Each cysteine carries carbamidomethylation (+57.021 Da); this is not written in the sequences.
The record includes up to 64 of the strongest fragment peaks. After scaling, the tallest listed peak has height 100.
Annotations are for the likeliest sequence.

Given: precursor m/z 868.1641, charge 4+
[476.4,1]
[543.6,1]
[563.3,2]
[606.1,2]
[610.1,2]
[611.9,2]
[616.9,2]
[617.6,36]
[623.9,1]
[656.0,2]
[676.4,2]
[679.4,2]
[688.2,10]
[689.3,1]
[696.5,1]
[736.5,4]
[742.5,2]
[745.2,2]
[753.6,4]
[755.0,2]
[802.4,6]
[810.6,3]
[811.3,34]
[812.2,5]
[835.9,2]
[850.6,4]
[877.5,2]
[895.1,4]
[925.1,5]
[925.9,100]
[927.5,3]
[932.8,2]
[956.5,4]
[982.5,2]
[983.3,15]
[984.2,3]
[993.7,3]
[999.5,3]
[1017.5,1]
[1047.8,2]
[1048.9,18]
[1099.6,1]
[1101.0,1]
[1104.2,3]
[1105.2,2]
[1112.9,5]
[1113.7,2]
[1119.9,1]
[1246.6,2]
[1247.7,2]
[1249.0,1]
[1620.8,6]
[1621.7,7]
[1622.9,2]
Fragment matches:
755.0: y14 2+
925.9: y17 2+ +PPF
617.6: y17 3+
983.3: y18 2+ +D
1048.9: y19 2+ +M
1112.9: y20 2+ +Q
895.1: y24 3+
1246.6: b12
688.2: b13 2+ +Q
753.6: b14 2+ +M
1620.8: b15 +D
811.3: b15 2+
850.6: b16-H2O 2+
1247.7: b12 isotope
1621.7: b15 isotope
Possible peptides:
  LGSAFQAISHSFQMDPPFCSEALNSAISHTGR[Label:13C(6)] (highly likely)
Share of listed intensity explained: 74%
Bonds covered: 6 of 31
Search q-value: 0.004
Protein: Sorting nexin-33 (SNX33, Q8WV41)
Residues: 417-448
Taxon: Homo sapiens
Order not shown by the fragments: L1-I8, S9-F12, P16-F18, C19-R32

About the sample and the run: Taxonomy: Homo sapiens. Affinity purification of GFP-tagged H/ACA RNP proteins (NAF1, NHP2, GAR1) from inducible HEK293 cells with SILAC labelling against control cells without the tagged protein. The aim is to map the interactome and the assembly intermediates of box H/ACA RNPs. Sample details: strain: Flp-In T-REx 293; material: cells; time: 3 h induction. The digestion used trypsin. Run on LTQ Orbitrap Elite. Low-resolution MS/MS; allow 0.5 m/z on fragment masses.